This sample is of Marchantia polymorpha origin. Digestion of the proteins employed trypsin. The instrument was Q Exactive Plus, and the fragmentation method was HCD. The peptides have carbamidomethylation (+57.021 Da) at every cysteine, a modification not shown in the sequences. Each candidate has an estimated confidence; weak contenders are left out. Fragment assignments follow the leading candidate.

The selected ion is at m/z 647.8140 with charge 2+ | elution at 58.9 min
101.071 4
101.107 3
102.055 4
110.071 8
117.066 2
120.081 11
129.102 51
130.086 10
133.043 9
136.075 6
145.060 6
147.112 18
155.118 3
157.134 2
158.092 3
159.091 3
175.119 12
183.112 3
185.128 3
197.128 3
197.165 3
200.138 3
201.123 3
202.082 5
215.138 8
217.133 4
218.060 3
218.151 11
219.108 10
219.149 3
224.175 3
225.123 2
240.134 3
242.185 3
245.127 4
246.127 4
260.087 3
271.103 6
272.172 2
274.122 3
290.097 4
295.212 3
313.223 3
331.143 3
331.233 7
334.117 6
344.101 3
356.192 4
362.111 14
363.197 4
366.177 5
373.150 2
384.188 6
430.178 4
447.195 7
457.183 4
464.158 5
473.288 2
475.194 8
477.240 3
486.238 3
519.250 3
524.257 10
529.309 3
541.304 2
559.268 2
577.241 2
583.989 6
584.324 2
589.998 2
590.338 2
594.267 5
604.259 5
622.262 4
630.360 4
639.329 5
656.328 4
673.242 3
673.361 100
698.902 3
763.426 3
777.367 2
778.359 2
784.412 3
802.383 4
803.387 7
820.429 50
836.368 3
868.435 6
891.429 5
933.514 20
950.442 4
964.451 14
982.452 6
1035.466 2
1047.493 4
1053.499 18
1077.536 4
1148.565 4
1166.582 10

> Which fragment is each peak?
175.119: y1; 363.197: y3; 477.240: y4; 673.361: y6; 820.429: y7; 933.514: y8; 145.060: b2; 202.082: b3; 362.111: b4; 475.194: b5; 622.262: b6; 158.092: y1-NH3; 656.328: y6-NH3; 344.101: b4-H2O; 457.183: b5-H2O; 604.259: b6-H2O; 117.066: a2; 334.117: a4; 594.267: a6; 331.143: int. GCL; 120.081: Imm-F; 133.043: Imm-C(cam)

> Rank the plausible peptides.
1. SGGCLFPVNSTR (almost certain)

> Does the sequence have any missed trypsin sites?
No missed sites.

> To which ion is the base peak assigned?
The signal at m/z 673.361 corresponds to y6, namely the last 6 residues (PVNSTR), charge 1+.

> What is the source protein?
GST N-terminal domain-containing protein (Mp_6g01520, A0AAF6BMF4), residues 102 to 113.

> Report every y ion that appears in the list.
y1, y3, y4, y6, y7 and y8.